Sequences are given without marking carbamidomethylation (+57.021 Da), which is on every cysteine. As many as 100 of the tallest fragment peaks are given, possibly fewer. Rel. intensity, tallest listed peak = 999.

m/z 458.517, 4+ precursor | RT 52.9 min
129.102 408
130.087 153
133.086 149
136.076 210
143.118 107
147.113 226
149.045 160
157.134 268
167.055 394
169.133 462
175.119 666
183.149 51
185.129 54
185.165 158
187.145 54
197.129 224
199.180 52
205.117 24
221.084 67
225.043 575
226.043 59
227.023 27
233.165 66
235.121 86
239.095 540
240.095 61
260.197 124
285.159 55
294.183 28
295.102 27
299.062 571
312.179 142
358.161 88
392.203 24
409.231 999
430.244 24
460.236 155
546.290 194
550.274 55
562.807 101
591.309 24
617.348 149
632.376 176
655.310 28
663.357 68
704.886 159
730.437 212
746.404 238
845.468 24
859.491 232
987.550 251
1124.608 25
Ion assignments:
mz,ion
409.231,y3
175.119,y1
987.550,y8
746.404,y6
859.491,y7
546.290,y4
704.886,y12++
312.179,y2
562.807,y9++
183.149,a2
1124.608,y9
205.117,y3++
392.203,y3-NH3
430.244,y7++
Candidate: LPVIGNLHQLSLHPHR
Estimated confidence: 0.95
PTMs: none
Chemical formula: C83H135N27O20
Intensity explained: 33%
Backbone bonds with an ion: 9 of 15
Observed mass: 1830.039 Da

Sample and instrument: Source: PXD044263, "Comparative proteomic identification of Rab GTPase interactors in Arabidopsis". The sample was prepared from Arabidopsis thaliana. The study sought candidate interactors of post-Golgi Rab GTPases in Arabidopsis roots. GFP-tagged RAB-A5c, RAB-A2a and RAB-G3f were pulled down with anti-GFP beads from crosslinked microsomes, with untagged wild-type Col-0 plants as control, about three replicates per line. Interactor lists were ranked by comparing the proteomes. Experimental condition: strain: Col-0; material: roots; treatment: naphthyl acetic acid; dose: 5 µM; time: 3 days after treatment (17 days growth); medium: 0.3x Murashige and Skoog, 1% sucrose, liquid; extract: anti-GFP co-immunoprecipitation of crosslinked microsomes. Digested with trypsin. Which instrument? Q Exactive.